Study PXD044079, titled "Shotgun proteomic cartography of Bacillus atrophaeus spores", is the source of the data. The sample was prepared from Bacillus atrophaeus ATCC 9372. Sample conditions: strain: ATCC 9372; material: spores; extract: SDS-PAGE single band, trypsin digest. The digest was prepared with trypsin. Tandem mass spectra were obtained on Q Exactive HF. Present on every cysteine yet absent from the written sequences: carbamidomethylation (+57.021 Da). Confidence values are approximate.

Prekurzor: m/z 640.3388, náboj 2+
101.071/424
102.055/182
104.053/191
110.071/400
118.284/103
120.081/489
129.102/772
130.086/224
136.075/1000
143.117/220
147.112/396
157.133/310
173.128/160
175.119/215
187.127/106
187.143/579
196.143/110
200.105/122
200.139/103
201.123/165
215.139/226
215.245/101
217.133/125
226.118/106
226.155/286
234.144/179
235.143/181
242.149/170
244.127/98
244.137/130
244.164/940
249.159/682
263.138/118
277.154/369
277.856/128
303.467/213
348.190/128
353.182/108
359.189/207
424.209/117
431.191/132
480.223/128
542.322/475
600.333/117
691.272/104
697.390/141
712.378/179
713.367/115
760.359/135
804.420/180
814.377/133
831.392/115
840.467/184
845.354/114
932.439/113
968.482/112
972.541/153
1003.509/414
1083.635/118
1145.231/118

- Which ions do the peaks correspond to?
  imm Y 136.075, y(2) 244.164, y(1)-H2O 129.102, a(2) 249.159, imm F 120.081, imm Q 101.071, y(9) 1003.509, y(1) 147.112, b(2) 277.154, y(2)-H2O 226.155, y(1)-NH3 130.086, y(3) 359.189, y(7) 804.420, b(3) 348.190, y(5) 600.333

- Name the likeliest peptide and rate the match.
  1. LYAQGFQLDPK, near certain, 99%